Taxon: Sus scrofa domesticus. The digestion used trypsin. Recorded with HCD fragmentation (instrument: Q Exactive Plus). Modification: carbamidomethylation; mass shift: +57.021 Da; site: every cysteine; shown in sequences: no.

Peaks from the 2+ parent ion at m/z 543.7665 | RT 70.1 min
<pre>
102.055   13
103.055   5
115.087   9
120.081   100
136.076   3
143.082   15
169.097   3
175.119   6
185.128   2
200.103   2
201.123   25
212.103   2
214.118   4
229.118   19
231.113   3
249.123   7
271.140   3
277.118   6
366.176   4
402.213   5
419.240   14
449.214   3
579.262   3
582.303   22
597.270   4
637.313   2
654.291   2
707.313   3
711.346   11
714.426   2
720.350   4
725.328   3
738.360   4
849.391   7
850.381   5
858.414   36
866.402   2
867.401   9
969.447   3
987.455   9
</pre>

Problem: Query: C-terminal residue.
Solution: Arginine (R)

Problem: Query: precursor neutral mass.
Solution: 1085.518 Da, from (m/z − 1.00728) × 2.

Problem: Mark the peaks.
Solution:
120.081 immonium F
858.414 y6
201.123 a2
582.303 y4
229.118 b2
419.240 y3
102.055 immonium E
711.346 y5
987.455 y7
249.123 int EF-CO
175.119 y1
277.118 int EF
402.213 y3-NH3
136.076 immonium Y
969.447 y7-H2O

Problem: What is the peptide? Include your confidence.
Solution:
- VEFEYPFR (99%)